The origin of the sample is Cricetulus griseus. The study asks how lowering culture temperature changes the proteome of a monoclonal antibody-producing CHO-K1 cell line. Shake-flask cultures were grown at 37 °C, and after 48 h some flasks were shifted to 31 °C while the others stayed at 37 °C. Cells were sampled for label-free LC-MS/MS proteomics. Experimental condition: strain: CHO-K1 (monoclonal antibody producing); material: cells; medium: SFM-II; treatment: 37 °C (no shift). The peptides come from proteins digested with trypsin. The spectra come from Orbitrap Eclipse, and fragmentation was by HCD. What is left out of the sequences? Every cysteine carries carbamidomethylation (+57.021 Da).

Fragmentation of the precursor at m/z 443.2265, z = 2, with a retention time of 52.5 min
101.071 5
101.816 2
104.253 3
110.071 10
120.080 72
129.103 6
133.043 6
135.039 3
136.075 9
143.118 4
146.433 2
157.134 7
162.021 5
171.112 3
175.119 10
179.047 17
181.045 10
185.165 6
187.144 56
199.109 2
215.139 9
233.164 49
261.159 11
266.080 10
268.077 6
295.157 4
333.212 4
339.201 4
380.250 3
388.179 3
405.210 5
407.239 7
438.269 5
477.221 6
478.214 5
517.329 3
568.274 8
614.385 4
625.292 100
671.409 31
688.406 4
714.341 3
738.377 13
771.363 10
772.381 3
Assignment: FLGYTER, high, 99%
Modifications: none; Mass error: -0.9 ppm; Explained intensity: 53%; Backbone bonds with an ion: 5 of 6; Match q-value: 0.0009
Peak assignments: 175.12 (y1), 405.21 (y3), 568.27 (y4), 625.29 (y5), 738.38 (y6), 261.16 (b2), 388.18 (y3-NH3), 233.16 (a2), 143.12 (int. LG-CO), 171.11 (int. LG), 120.08 (immonium F), 136.08 (immonium Y)